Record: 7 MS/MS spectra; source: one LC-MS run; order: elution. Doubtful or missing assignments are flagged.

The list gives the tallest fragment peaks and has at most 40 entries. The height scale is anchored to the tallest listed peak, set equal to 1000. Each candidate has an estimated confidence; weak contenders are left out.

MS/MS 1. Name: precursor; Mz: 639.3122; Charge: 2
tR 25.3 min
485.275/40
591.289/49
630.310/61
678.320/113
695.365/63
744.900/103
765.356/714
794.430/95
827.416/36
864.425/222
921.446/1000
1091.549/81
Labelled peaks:
591.289	y4+
630.310	precursor-H2O++
678.320	y5+
765.356	y6+
864.425	y7+
921.446	y8+
1091.549	y10+
Candidates:
1. ADGLGVSSC(cam)IE(me)R (0.70)
2. ADGLGVSSC(cam)IER(me) (0.15)
The doubt is over which residue is modified.
Measured neutral mass: 1276.610 Da

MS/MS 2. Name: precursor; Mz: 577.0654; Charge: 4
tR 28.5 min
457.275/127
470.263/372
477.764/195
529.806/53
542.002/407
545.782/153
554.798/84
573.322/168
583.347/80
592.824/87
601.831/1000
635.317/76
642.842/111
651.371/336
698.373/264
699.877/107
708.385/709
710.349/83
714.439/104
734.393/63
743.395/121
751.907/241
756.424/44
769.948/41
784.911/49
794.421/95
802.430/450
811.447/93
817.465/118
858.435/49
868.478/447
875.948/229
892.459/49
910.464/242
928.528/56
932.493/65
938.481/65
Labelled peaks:
529.806	y9++
573.322	y10++
592.824	y11-H2O++
601.831	y11++
651.371	y12++
699.877	y13-NH3++
708.385	y13++
743.395	y14-NH3++
751.907	y14++
802.430	y15++
875.948	y16++
932.493	y17++
Candidates:
1. NTLLIM(ox)TSNVGSSVIEK(cam)GGRR (0.30)
2. NTLLIM(ox)TSNVGSSVIE(cam)KGGRR (0.10)
3. another sequence or form (0.60)
The doubt is over which residue is modified.
Measured neutral mass: 2304.232 Da

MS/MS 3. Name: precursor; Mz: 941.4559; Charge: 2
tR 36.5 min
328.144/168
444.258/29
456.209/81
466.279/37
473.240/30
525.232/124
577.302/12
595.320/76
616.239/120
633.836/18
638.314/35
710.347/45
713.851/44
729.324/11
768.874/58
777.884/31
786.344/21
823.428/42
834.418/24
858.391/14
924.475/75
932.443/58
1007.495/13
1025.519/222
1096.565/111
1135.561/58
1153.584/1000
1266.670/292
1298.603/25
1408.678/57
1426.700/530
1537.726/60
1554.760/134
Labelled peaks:
456.209	b4+
466.279	y3+
595.320	y4+
616.239	b5+
633.836	y11++
710.347	y5+
713.851	y12++
729.324	b6+
768.874	y13-H2O++
777.884	y13++
786.344	b7+
823.428	y6+
834.418	y14++
924.475	y7+
932.443	precursor-H2O++
1025.519	y8+
1096.565	y9+
1153.584	y10+
1266.670	y11+
1408.678	y12-H2O+
1426.700	y12+
1537.726	y13-NH3+
1554.760	y13+
Candidates:
1. (fo)-GELQC(cam)IGATTLDEYRK (0.45)
2. (fo)-GELQC(cam)IGATTIDEYRK (0.45)
These differ only by I and L, which have the same mass.
Measured neutral mass: 1880.897 Da

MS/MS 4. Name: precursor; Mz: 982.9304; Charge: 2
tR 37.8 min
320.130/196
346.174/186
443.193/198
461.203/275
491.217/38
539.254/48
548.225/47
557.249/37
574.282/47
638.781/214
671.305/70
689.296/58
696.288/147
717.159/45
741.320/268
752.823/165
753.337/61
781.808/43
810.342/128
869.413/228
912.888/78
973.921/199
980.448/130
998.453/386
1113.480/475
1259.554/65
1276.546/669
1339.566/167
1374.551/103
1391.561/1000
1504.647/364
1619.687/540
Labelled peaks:
346.174	b3+
443.193	b4-H2O+
461.203	b4+
491.217	y8-NH3++
539.254	y4+
557.249	y9++
574.282	b5+
638.781	y10++
671.305	b6-H2O+
696.288	y11++
741.320	y6+
752.823	y12++
810.342	y13++
869.413	y7+
973.921	precursor-H2O++
980.448	y8-H2O+
998.453	y8+
1113.480	y9+
1276.546	y10+
1339.566	b11+
1374.551	y11-NH3+
1391.561	y11+
1504.647	y12+
1619.687	y13+
Candidates:
1. (fo)-IGFDLDYDEKDSSYNR (0.85)
2. another sequence or form (0.15)
Elemental formula: C85H121N21O33
Calculated mass: 1963.8436 Da
Backbone bonds with an ion: 10 of 15
Measured neutral mass: 1963.846 Da

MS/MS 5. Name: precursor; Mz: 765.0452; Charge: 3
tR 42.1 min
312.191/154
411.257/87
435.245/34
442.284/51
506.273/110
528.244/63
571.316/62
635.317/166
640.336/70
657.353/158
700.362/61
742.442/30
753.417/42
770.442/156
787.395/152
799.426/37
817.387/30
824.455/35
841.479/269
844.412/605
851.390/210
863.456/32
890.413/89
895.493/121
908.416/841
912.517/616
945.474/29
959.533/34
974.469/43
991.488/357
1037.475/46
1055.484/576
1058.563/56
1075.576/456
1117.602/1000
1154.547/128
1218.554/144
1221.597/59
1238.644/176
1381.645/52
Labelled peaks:
435.245	y3+
506.273	y4+
528.244	y9++
635.317	y5+
640.336	b6-NH3+
657.353	b6+
700.362	y6-CH4SO+
742.442	a7+
753.417	b7-NH3+
770.442	b7+
787.395	y7-CH4SO+
824.455	b8-NH3+
841.479	b8+
844.412	y8-CH4SO+
851.390	y7+
890.413	y8-H2O+
895.493	b9-NH3+
908.416	y8+
912.517	b9+
991.488	y9-CH4SO+
1037.475	y9-H2O+
1055.484	y9+
1058.563	b10-NH3+
1075.576	b10+
1154.547	y10-CH4SO+
1218.554	y10+
1221.597	b11-NH3+
1238.644	b11+
Candidates:
1. SELAK(cam)ALAAYYFGSEEAM(ox)IR (0.40)
2. (cam)-SELAKALAAYYFGSEEAM(ox)IR (0.20)
3. SE(cam)LAKALAAYYFGSEEAM(ox)IR (0.15)
4. another sequence or form (0.25)
The doubt is over which residue is modified.
Measured neutral mass: 2292.114 Da

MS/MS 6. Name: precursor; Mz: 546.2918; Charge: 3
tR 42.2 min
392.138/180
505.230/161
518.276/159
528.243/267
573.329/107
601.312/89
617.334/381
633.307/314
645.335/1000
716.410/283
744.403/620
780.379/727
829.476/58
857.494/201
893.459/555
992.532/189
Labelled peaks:
505.230	int. LFDE
518.276	y4+
633.307	y5+
645.335	b5+
716.410	a6+
744.403	b6+
780.379	y6+
857.494	b7+
893.459	y7+
992.532	y8+
Candidates:
1. (fo)-RPYTVVLFDEIEK (0.30)
2. another sequence or form (0.70)
Measured neutral mass: 1635.854 Da

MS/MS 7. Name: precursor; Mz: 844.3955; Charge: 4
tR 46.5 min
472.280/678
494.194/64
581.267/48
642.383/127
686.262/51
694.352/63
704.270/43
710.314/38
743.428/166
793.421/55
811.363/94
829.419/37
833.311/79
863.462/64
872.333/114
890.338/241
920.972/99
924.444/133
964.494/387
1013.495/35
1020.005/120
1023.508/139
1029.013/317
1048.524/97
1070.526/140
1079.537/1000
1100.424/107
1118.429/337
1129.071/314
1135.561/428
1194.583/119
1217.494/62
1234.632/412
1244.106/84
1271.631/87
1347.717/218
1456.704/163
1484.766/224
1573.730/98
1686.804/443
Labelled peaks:
472.280	y4+
642.383	y6+
686.262	b7-H2O+
704.270	b7+
743.428	y7+
833.311	b8+
863.462	y15++
872.333	b9-H2O+
890.338	b9+
920.972	y16++
964.494	y17++
1020.005	y18-H2O++
1029.013	y18++
1048.524	y9+
1070.526	y19-H2O++
1079.537	y19++
1100.424	b11-H2O+
1118.429	b11+
1129.071	y20++
1135.561	y10+
1194.583	y21++
1217.494	b12+
1234.632	y11+
1271.631	y23++
1347.717	y12+
1484.766	y13+
Candidates:
1. AESETGEEGPMVTESDIQHIVSSW(diox)TGIPVEK (0.85)
2. another sequence or form (0.15)
Elemental formula: C143H224N36O56S
Calculated mass: 3373.5508 Da
Backbone bonds with an ion: 18 of 30
Measured neutral mass: 3373.553 Da

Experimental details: The origin of the sample is Arabidopsis thaliana. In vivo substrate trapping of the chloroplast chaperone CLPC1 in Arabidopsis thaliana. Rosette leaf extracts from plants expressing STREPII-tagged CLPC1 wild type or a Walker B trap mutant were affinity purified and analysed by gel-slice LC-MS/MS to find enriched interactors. Conditions of this sample: material: rosette leaf, StrepTactin affinity eluate. Cleavage enzyme: trypsin. Mass spectrometer used: Q Exactive.